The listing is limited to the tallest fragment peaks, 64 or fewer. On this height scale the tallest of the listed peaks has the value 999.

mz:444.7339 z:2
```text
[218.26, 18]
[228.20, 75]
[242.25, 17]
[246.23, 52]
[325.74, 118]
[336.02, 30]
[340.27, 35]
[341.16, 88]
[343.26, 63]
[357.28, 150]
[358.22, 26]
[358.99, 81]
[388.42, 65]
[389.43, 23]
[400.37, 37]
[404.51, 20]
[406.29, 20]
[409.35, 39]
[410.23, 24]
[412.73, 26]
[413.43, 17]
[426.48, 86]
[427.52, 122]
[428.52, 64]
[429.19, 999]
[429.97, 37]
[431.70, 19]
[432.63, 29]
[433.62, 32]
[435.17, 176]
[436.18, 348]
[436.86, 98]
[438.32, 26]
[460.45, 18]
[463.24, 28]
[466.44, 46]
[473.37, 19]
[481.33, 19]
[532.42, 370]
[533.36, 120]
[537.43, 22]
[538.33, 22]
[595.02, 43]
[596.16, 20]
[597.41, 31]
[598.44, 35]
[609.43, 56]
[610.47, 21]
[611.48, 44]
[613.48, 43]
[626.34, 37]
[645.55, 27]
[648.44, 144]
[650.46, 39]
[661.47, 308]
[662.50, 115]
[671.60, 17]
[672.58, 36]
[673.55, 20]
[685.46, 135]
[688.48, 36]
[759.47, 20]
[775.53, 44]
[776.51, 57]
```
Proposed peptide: LNEPM(ox)LR, probability 0.90
Modifications: oxidation on M5
Calculated mass: 887.4535 Da
Precursor error: -0.3 ppm
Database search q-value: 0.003
Measured neutral mass: 887.453 Da
Residues the ladder does not order: P4-R7
Peak identities: y4 (532.42); y5 (661.47); y6 (775.53); b2 (228.20); b3 (357.28); b3-NH3 (340.27); precursor-H2O++ (436.18); b3 isotope (358.22); y4 isotope (533.36); y5 isotope (662.50)

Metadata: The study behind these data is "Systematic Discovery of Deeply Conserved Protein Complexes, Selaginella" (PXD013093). The sample analysed here came from Selaginella moellendorffii. The sample: run type: fraction series; material: green tissue; extract: native protein extract, size exclusion chromatography; fraction: SEC fraction 06. Cleaved with trypsin. Mass spectrometer: Orbitrap Fusion Lumos. The fragment scans are low resolution (about ±0.5 m/z).